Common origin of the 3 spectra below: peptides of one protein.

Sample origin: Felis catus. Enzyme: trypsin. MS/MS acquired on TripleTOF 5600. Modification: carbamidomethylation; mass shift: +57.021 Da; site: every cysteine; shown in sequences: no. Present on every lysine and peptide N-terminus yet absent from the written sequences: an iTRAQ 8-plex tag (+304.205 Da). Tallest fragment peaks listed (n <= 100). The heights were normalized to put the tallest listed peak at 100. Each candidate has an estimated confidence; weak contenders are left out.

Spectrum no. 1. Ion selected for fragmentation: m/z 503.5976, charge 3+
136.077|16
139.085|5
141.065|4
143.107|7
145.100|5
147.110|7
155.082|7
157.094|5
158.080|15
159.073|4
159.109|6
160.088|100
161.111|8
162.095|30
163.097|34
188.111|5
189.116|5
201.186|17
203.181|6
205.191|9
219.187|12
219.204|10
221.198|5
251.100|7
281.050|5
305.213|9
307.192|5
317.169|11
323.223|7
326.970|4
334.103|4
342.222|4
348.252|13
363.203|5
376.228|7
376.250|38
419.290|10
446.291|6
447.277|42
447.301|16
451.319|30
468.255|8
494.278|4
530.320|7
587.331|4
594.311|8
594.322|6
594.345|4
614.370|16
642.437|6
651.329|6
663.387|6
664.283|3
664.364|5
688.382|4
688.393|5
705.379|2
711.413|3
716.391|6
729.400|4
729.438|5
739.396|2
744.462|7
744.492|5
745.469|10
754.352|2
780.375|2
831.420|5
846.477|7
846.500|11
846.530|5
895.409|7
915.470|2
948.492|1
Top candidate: AAM[Oxidation]GEDYK
Estimated probability: 0.98
Assignments: b1 = 376.250; y1 = 451.319; y2 = 614.370; imm Y = 136.077; a1 = 348.252; a2 = 419.290; cleaved tag = 305.213; b6 = 895.409; b3-CH4SO = 530.320; b3 = 594.322; b5-CH4SO = 716.391; y3 = 729.400; b5 = 780.375; y5 = 915.470

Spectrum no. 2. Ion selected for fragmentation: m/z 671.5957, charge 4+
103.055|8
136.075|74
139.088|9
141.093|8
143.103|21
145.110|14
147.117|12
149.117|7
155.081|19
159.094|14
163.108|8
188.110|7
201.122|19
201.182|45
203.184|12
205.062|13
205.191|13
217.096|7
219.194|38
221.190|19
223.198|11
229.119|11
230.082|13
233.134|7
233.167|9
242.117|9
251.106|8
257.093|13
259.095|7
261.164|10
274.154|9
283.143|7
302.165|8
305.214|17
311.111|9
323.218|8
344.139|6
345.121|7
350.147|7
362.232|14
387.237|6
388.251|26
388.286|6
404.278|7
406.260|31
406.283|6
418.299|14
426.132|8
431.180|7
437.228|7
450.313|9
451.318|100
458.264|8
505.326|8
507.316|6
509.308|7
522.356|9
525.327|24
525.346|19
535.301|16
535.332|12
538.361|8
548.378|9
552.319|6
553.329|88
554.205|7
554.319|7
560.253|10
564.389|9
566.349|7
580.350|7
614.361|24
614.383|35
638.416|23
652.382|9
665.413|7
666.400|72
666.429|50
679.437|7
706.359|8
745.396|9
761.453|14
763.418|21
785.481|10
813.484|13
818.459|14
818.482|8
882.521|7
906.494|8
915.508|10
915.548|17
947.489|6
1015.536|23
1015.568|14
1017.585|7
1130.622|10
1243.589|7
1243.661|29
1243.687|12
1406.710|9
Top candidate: TFIFSDLDYM[Oxidation]GASPGFYK
Estimated probability: 0.99
Assignments: y1 = 451.318; b2 = 553.329; imm Y = 136.075; b3 = 666.400; y2 = 614.383; b1 = 406.260; b8 = 1243.661; a2 = 525.327; b6 = 1015.536; a3 = 638.416; cleaved tag = 305.214; y3 = 761.453; b4 = 813.484; y5 = 915.508; y8 = 1130.622; b9 = 1406.710; y5 2+ = 458.264; y4 = 818.482; DYM[Oxidation] internal = 426.132; SDLD internal = 431.180

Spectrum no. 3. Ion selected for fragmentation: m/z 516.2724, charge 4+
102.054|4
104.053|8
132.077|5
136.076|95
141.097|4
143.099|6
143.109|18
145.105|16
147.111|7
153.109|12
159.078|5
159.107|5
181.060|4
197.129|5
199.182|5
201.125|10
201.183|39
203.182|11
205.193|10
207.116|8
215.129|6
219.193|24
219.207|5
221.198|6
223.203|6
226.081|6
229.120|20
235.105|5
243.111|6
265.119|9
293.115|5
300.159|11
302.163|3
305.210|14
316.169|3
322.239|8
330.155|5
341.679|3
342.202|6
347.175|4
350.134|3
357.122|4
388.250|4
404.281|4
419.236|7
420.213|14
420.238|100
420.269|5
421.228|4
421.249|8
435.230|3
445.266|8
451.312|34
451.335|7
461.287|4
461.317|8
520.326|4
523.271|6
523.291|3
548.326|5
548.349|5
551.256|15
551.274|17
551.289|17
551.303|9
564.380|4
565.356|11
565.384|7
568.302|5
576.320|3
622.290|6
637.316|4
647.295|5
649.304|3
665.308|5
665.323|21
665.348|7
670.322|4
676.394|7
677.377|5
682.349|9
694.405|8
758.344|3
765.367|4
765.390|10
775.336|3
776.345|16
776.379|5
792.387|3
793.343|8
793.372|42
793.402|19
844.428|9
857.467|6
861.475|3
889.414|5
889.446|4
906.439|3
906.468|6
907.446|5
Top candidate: DMNQILDAYENK
Estimated probability: 0.99
Assignments: b1 = 420.238; imm Y = 136.076; b4 = 793.372; y1 = 451.312; b3 = 665.323; b2 = 551.274; b4-NH3 = 776.345; cleaved tag = 305.210; y2 = 565.356; imm M = 104.053; y3 = 694.405; y3-H2O = 676.394; ILD internal = 342.202; y4 = 857.467; b5 = 906.468; y3-NH3 = 677.377; y2-NH3 = 548.326; imm E = 102.054; a3 = 637.316; b5-NH3 = 889.446; DAY internal = 350.134; a2 = 523.291

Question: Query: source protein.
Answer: Tryptophan--tRNA ligase, cytoplasmic (WARS1, A0ABI7XNA1).

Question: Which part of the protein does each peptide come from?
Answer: AAMGEDYK (57-64), DMNQILDAYENK (147-158), TFIFSDLDYMGASPGFYK (237-254).

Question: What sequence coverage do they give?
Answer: 38 out of 476 residues (8%).